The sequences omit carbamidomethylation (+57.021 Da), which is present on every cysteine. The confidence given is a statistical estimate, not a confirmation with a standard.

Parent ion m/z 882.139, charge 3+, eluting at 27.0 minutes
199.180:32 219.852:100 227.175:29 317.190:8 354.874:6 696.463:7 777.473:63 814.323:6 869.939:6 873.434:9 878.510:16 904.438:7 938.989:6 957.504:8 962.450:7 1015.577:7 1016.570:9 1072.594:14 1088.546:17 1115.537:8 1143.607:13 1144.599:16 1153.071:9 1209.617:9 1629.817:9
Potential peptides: unidentified
Neutral mass: 2643.395 Da

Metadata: The sample was digested using trypsin. Spectra were acquired by HCD fragmentation; the instrument was Q Exactive HF.